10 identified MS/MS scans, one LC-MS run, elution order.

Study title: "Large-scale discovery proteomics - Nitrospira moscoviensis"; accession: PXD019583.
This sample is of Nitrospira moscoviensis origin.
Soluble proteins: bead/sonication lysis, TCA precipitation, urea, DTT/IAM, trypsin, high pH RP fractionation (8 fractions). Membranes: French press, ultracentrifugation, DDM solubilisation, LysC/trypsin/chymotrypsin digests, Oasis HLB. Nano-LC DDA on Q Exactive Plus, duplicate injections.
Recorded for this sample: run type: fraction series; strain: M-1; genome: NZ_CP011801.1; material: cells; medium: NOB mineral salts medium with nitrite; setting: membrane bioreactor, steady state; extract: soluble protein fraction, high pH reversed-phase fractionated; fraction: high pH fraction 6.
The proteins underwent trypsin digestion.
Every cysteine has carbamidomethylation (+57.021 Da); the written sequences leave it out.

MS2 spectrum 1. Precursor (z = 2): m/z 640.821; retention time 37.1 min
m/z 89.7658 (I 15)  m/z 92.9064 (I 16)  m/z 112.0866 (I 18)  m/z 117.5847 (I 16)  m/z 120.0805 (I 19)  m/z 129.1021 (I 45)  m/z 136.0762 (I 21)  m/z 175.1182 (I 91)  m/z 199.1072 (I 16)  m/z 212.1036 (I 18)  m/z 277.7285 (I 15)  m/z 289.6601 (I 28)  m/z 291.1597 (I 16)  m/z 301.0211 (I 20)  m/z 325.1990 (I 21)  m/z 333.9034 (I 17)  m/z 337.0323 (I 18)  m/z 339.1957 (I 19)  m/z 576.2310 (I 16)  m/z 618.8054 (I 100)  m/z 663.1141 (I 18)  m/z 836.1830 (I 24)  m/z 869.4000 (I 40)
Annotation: y1 at 175.12; y7 at 869.40; b2 at 199.11; Imm-R-NH3 at 112.09; Imm-F at 120.08
Proposed peptide: TPGRPFSFTDR
ID confidence: 90%
Modifications: none
Calculated mass: 1279.6309 Da
Protein: Glucose-6-phosphate 1-dehydrogenase (zwf2, A0A0K2GC32)

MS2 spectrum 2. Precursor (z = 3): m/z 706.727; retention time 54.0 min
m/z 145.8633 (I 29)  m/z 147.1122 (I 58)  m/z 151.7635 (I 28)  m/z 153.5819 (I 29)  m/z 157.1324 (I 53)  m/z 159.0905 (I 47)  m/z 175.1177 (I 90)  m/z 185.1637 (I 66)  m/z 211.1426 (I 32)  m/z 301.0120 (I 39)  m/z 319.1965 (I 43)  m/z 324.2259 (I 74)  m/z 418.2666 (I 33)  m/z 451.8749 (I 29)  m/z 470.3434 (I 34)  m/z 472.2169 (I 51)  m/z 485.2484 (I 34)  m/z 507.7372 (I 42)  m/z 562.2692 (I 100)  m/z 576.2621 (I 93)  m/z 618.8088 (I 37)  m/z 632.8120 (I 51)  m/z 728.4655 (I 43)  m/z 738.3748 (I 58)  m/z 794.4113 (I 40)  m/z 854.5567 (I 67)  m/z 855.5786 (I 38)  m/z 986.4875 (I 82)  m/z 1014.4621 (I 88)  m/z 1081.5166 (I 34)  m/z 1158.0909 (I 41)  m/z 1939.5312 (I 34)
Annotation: y1 at 147.11; y3 at 319.20; y4 at 418.27; y8 at 854.56; b7^2 at 472.22; b8 at 1014.46; b8^2 at 507.74; b9^2 at 576.26; b10^2 at 632.81; b13^2 at 794.41; int LPL at 324.23; int YAHL at 485.25
Proposed peptide: VREEEHYAHLPLIIVTAK
ID confidence: 90%
Modifications: none
Calculated mass: 2117.1633 Da
Protein: Putative Response regulator, CheY-like (NITMOv2_2130, A0A0K2GD68)

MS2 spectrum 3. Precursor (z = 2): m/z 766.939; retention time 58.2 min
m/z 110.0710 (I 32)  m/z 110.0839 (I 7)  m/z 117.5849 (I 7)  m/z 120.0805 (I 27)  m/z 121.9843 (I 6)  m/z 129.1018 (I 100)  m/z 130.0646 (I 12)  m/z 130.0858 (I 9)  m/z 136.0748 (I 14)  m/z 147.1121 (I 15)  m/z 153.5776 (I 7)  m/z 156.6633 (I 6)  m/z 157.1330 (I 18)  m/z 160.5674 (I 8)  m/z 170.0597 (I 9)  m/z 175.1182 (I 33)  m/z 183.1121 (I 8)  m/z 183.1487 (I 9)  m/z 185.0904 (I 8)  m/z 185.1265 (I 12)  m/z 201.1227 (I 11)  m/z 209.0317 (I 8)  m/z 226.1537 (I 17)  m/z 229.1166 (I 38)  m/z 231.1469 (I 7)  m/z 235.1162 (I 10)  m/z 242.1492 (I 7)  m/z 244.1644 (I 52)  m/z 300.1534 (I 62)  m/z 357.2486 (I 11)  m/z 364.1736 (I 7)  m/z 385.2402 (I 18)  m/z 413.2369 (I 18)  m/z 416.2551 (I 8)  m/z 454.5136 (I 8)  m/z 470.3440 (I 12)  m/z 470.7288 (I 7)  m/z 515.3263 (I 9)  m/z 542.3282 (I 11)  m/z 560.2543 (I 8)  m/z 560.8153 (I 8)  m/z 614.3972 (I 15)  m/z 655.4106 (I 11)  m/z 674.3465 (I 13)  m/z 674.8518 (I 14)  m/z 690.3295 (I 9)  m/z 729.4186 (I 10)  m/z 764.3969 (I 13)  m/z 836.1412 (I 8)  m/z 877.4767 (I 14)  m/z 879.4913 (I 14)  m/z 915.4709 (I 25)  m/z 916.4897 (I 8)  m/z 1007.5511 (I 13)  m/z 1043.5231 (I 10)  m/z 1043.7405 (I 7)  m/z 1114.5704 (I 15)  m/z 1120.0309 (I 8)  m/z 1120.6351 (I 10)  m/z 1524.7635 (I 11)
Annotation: y1 at 147.11; y2 at 244.16; y3 at 357.25; y5 at 542.33; y6 at 655.41; y8 at 879.49; y9 at 1007.55; y10 at 1120.64; b2 at 229.12; b3 at 300.15; b4 at 413.24; y1-H2O at 129.10; y1-NH3 at 130.09; y2-H2O at 226.15; a2 at 201.12; a4 at 385.24; Imm-H at 110.07
Proposed peptide: IDAILQSHLGQLPK
ID confidence: 99%
Modifications: none
Calculated mass: 1531.8722 Da
Protein: histidine kinase (NITMOv2_3002, A0A0K2GFP7)

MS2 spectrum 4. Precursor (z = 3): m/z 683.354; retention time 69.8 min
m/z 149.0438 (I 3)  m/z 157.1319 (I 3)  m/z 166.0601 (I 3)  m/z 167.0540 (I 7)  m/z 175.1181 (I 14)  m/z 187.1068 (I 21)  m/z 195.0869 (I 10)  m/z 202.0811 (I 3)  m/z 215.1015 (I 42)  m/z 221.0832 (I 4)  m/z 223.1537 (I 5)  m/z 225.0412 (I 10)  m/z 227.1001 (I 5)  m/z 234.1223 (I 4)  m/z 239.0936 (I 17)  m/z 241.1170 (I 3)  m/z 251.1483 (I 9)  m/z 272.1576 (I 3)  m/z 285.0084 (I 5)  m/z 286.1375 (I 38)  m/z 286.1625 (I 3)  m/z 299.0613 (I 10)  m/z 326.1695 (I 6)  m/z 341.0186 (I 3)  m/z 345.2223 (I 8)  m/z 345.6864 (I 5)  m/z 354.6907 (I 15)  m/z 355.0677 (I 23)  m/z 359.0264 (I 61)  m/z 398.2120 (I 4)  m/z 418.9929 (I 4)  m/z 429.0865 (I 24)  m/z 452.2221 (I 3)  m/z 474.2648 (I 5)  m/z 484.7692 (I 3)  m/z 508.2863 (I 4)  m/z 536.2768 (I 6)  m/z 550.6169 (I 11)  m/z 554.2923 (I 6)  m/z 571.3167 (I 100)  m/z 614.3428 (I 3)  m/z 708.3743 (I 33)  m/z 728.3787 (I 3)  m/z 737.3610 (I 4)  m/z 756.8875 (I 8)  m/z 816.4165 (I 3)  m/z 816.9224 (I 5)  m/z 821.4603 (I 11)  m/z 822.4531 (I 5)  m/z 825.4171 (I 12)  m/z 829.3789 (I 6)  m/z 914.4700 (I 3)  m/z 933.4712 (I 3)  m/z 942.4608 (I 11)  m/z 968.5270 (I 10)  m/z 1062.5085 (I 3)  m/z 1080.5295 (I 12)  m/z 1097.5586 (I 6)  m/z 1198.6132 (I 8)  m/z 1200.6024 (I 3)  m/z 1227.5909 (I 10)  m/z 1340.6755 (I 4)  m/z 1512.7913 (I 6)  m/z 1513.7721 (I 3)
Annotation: y1 at 175.12; y3 at 345.22; y4 at 474.26; y5 at 571.32; y5^2 at 286.16; y6 at 708.37; y6^2 at 354.69; y7 at 821.46; y8 at 968.53; y8^2 at 484.77; y9 at 1097.56; y10 at 1198.61; y13^2 at 728.38; y14^2 at 756.89; y15^2 at 825.42; b2 at 215.10; b3 at 286.14; b5 at 536.28; b8 at 737.36; b11 at 1080.53; b12 at 1227.59; b13 at 1340.68; y5-NH3 at 554.29; y6-H2O^2 at 345.69; y15-H2O^2 at 816.42; b10-H2O at 933.47; b11-H2O at 1062.51; a2 at 187.11; a5 at 508.29; int HG at 195.09; int GGS at 202.08; int IH-CO at 223.15; int PE at 227.10; int IH at 251.15; int PEV at 326.17; y15-H2O^2 isotope at 816.92
Proposed peptide: DVAIHGGSLTEFLHPEVAR
ID confidence: 99%
Modifications: none
Calculated mass: 2047.0487 Da
Protein: Phosphopantetheine adenylyltransferase (coaD, A0A0K2GC93)

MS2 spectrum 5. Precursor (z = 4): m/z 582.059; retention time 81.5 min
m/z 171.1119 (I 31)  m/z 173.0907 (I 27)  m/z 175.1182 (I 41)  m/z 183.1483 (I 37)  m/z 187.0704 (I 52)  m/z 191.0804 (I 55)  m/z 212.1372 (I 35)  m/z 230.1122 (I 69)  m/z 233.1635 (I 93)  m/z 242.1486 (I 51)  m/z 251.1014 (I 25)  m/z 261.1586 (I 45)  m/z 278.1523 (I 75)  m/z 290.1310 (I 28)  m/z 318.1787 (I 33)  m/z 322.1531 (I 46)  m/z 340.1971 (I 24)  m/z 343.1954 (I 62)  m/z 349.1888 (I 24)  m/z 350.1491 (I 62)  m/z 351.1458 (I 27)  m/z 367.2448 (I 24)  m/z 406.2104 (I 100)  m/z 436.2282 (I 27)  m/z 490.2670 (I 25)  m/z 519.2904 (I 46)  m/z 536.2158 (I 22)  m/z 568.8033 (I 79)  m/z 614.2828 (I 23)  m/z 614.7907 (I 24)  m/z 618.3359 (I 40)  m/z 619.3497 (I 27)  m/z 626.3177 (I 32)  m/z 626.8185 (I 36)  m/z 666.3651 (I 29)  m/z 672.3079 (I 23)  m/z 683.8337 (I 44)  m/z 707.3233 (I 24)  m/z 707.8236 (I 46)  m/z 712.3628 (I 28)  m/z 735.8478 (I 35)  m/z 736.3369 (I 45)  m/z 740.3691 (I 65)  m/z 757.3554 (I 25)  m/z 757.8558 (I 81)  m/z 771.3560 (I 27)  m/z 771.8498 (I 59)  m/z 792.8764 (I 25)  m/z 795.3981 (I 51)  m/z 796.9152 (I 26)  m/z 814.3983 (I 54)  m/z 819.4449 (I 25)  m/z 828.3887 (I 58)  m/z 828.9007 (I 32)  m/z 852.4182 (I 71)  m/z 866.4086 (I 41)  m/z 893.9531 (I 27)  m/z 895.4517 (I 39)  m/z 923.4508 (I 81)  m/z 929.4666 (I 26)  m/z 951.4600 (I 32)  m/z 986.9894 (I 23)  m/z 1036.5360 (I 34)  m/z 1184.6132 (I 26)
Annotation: y1 at 175.12; y9^2 at 568.80; y10^2 at 626.32; y11^2 at 683.83; y12^2 at 740.37; y13^2 at 796.92; b4 at 436.23; b6-H2O at 618.34; y10^2 isotope at 626.82
Proposed peptide: LHNALSPLLDDGYLEETLRR
ID confidence: 90%
Modifications: none
Calculated mass: 2324.2125 Da
Protein: Uncharacterized protein (NITMOv2_0503, A0A0K2G7W3)

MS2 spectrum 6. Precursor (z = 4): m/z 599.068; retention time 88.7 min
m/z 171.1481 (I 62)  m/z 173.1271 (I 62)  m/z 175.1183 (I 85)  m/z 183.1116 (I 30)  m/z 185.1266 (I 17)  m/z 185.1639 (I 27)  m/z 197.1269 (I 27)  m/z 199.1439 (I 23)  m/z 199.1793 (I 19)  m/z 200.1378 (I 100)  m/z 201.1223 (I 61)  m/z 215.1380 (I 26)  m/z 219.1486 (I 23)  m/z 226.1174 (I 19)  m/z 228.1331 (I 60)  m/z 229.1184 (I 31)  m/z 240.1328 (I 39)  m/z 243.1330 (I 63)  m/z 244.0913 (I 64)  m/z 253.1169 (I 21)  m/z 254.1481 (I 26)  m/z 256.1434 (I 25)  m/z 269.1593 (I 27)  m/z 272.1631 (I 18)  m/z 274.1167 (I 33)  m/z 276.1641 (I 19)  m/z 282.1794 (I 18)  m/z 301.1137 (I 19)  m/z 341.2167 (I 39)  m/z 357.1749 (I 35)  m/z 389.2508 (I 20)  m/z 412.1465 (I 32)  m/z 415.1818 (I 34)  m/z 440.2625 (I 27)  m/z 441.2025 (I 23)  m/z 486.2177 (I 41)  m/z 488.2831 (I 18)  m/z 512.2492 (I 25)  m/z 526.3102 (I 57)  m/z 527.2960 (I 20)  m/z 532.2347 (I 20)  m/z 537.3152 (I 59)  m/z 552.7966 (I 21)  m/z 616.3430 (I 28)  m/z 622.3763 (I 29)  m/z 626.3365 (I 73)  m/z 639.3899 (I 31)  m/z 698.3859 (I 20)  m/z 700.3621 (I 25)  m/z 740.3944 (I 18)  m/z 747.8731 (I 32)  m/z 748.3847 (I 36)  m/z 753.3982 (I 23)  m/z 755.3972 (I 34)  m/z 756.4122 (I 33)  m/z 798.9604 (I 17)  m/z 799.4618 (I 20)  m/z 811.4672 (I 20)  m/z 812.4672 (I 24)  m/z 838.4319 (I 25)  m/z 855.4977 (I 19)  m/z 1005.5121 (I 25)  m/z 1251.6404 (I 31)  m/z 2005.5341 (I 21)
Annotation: y1 at 175.12; y2 at 276.16; y3 at 389.25; y4 at 526.31; y5 at 639.39; y8 at 1005.51; y9^2 at 552.80; y10 at 1251.64; y10^2 at 626.34; b2 at 228.13; b3 at 341.22; b20^3 at 740.39; y5-NH3 at 622.38; y13-NH3^2 at 753.40; a2 at 200.14
Proposed peptide: NLLNSTDIATVFVDNHLHITR
ID confidence: 99%
Modifications: none
Calculated mass: 2392.2499 Da
Protein: protein-glutamate O-methyltransferase (NITMOv2_3903, A0A0K2GH53)

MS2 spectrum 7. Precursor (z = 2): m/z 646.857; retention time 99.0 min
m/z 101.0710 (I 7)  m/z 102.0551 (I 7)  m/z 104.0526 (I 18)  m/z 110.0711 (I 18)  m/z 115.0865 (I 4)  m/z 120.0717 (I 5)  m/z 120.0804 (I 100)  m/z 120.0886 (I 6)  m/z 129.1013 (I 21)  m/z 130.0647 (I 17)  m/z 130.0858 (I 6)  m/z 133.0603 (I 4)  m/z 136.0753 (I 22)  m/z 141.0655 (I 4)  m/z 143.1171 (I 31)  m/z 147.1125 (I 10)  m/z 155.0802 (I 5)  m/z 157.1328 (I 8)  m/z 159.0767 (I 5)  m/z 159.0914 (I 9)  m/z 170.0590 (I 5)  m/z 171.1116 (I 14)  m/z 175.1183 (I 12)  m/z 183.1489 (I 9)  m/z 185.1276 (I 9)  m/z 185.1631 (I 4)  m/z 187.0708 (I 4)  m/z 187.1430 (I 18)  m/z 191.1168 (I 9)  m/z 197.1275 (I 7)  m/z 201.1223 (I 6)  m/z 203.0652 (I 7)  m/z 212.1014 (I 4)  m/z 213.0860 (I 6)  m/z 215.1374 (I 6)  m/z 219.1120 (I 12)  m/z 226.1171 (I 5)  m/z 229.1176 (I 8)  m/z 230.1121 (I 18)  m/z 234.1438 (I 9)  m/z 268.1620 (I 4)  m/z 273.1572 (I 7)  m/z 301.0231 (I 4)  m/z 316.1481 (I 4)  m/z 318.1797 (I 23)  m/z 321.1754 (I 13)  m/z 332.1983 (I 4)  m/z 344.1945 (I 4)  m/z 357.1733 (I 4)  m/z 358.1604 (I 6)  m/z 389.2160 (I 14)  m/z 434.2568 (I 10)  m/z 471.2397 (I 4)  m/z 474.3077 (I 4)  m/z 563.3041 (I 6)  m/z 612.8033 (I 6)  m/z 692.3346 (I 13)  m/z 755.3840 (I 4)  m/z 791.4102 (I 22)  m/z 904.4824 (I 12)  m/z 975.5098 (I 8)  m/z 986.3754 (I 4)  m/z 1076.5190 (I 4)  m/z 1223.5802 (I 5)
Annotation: y1 at 147.11; y2 at 234.14; y3 at 321.18; y4 at 434.26; y5 at 563.30; y7 at 791.41; b2 at 171.11; b3 at 318.18; b4 at 389.22; y1-H2O at 129.10; y1-NH3 at 130.09; a2 at 143.12; int AI-CO at 157.13; int AI at 185.13; int FA-CO at 191.12; int LS at 201.12; int FA at 219.11; int VE at 229.12; int VEE at 358.16; int IVEE at 471.24; Imm-E at 102.06; Imm-F at 120.08
Proposed peptide: GIFAIVEELSSK
ID confidence: 99%
Modifications: none
Calculated mass: 1291.7024 Da
Protein: General secretion pathway protein C (NITMOv2_2104, A0A0K2GC34)

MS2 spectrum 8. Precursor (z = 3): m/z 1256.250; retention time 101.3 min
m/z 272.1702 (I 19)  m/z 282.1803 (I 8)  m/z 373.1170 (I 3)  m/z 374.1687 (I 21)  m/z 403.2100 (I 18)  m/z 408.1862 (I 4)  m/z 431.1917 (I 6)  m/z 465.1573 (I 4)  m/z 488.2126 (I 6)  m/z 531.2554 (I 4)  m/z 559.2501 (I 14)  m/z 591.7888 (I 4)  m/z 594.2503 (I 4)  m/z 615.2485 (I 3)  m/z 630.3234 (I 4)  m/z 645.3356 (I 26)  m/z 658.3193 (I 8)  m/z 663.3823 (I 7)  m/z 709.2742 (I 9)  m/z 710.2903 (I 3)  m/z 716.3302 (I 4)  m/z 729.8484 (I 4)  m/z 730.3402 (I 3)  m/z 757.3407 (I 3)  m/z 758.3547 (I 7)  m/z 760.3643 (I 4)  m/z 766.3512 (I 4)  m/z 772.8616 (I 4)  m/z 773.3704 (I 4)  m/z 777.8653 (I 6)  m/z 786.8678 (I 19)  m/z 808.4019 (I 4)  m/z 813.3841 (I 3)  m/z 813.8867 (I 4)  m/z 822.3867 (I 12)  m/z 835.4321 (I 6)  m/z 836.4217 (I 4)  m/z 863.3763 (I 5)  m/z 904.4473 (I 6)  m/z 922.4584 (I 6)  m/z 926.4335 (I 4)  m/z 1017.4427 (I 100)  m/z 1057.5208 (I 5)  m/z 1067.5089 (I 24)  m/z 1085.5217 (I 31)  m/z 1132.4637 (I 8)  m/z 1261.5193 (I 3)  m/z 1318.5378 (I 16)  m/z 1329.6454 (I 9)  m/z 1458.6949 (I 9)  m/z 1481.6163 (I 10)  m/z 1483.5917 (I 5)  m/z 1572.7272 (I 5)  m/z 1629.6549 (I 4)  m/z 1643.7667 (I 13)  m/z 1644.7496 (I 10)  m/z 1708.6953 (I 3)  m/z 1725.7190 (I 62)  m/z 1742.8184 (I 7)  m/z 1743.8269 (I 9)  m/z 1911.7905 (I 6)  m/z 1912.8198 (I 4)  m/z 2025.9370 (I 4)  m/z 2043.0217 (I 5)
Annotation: y2 at 272.17; y3 at 403.21; y5 at 645.34; y6 at 760.36; y8 at 1017.44; y9 at 1132.46; y10 at 1261.52; y11 at 1318.54; y12 at 1481.62; y14 at 1725.72; y14^2 at 863.38; y16 at 1911.79; b6 at 663.38; b8 at 835.43; b9 at 922.46; b10 at 1085.52; b11^2 at 591.79; b12 at 1329.65; b13 at 1458.69; b13^2 at 729.85; b14^2 at 758.35; b15 at 1572.73; b15^2 at 786.87; b16 at 1643.77; b16^2 at 822.39; b17 at 1742.82; y14-NH3 at 1708.70; b9-H2O at 904.45; b10-H2O at 1067.51; b15-H2O^2 at 777.87; b16-H2O^2 at 813.38; a10 at 1057.52; int DPC at 373.12; int PFE at 374.17; int PFEG at 431.19; int YGED at 465.16; int PFEGG at 488.21; int PFEGGA at 559.25; int PFYGE at 594.25; b16-H2O^2 isotope at 813.89; b17 isotope at 1743.83
Proposed peptide: IVELAHGDSYPFEGGAVISVPFYGEDPCDLEMPR
ID confidence: 99%
Modifications: only the fixed ones
Calculated mass: 3765.7331 Da
Protein: Metallo-beta-lactamase domain-containing protein (NITMOv2_4524, A0A0K2GIW5)

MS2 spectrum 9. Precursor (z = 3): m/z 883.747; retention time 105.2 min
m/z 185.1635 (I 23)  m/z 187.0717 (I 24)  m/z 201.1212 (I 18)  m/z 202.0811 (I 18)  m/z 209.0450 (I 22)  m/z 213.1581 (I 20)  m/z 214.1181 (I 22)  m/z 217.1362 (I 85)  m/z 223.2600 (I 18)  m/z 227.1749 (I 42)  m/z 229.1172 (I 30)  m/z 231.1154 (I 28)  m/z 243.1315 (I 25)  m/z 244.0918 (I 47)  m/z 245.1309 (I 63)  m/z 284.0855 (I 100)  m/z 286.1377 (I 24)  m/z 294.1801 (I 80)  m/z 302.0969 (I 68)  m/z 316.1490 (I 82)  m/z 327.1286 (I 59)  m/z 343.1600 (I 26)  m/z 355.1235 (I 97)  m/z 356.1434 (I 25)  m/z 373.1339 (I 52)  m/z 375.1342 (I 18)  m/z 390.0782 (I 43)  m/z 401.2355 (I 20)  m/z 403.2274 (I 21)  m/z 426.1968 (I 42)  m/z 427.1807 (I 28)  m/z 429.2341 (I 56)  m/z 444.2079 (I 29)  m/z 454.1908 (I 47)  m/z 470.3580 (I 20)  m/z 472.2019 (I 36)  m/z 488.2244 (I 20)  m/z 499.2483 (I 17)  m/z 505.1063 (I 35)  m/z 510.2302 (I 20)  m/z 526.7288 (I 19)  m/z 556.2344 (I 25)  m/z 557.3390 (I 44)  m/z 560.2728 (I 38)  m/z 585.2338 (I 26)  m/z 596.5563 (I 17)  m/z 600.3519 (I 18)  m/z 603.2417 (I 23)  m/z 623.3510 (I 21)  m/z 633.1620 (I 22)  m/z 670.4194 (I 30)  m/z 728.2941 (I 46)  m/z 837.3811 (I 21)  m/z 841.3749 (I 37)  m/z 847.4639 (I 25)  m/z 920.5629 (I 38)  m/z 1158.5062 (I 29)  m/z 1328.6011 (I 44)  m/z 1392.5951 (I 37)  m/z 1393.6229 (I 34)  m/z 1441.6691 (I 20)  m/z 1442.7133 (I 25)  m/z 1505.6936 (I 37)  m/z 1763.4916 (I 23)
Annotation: y2 at 294.18; y4 at 556.23; y6 at 728.29; y7 at 841.37; y12 at 1392.60; y13 at 1505.69; b2 at 187.07; b3 at 302.10; b4 at 373.13; b5 at 472.20; b6 at 603.24; y5-H2O^2 at 327.13; y10-CH4SO at 1158.51; y12-CH4SO at 1328.60; b3-H2O at 284.09; b4-H2O at 355.12; b5-H2O at 454.19; b6-H2O at 585.23; a5 at 444.21; int GDA at 244.09; int DAV at 286.14; int LSD at 316.15; int GDAV at 343.16; int ILSD at 429.23
Proposed peptide: EGDAVMILSDILGLEDHLGDM[+15.9949]DFK
ID confidence: 90%
Modifications: oxidation on M21
Calculated mass: 2648.2350 Da
Protein: Polyribonucleotide nucleotidyltransferase (pnp, A0A0K2GJQ2)

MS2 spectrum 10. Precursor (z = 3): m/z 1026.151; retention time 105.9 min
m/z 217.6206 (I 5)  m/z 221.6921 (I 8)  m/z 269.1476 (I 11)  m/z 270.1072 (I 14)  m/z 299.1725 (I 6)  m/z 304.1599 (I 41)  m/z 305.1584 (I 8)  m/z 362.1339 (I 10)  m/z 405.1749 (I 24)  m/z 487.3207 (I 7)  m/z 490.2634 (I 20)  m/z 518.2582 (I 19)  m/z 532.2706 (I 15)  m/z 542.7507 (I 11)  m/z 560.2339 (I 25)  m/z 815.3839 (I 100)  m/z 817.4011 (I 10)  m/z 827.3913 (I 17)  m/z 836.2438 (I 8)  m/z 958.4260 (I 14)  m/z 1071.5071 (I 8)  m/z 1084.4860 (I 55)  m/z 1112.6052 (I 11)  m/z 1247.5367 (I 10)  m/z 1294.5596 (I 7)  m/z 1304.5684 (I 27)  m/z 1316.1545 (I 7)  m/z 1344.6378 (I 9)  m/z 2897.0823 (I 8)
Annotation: y2 at 304.16; y4 at 532.27; y10 at 1084.49; y10^2 at 542.75; y11 at 1247.54; y12 at 1304.57; b4 at 405.17; b5 at 518.26; b8 at 815.38; b13 at 1344.64; a5 at 490.26; int PGD at 270.11; int PAEFD at 560.23
Proposed peptide: AEFGIPAEFDPVAMIAIGYPGDPADLDER
ID confidence: 90%
Modifications: none
Calculated mass: 3075.4536 Da
Protein: Nitroreductase (NITMOv2_0027, A0A0K2G684)